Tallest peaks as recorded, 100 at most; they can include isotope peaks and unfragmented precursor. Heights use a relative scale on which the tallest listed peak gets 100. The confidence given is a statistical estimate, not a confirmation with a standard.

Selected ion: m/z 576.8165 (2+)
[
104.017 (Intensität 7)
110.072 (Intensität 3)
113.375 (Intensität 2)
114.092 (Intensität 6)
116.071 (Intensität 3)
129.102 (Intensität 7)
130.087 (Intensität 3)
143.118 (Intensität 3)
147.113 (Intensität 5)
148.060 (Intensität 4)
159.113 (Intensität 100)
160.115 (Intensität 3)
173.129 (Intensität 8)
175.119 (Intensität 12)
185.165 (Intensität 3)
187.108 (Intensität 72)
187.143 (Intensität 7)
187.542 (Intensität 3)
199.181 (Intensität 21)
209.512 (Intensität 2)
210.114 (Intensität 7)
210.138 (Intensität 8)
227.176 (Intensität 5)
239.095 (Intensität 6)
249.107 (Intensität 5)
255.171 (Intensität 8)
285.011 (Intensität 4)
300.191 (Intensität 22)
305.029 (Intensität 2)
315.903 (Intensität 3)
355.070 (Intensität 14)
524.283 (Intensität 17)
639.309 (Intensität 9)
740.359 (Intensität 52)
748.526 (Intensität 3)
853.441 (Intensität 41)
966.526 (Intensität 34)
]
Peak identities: [(175.119, "y(1)+ +R"), (524.283, "y(4)+ +TTF"), (639.309, "y(5)+ +D"), (740.359, "y(6)+ +T"), (853.441, "y(7)+ +L"), (966.526, "y(8)+ +L"), (187.108, "b(2)+ +SV"), (300.191, "b(3)+ +L"), (159.113, "a(2)+"), (199.181, "internal LL-CO"), (227.176, "internal LL"), (160.115, "a(2)+ iso1")]
Candidates, best first:
1. SVLLTDTTFR | firm, 99%
Theoretical neutral mass: 1151.6186 Da
Matched intensity: 76%
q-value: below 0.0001
Species: Bacillus subtilis
Order not fixed by the main ion series: S1-V2, T7-F9

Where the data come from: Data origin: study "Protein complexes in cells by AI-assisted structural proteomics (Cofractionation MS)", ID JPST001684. The origin of the sample is Bacillus subtilis subsp. subtilis str. 168. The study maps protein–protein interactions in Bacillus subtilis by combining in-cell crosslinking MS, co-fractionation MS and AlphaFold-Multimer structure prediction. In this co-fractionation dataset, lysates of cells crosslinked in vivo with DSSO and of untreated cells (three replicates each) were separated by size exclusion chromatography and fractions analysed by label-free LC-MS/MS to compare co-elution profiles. Conditions of this sample: strain: 168. Proteins were digested with trypsin. These spectra were measured on Q Exactive.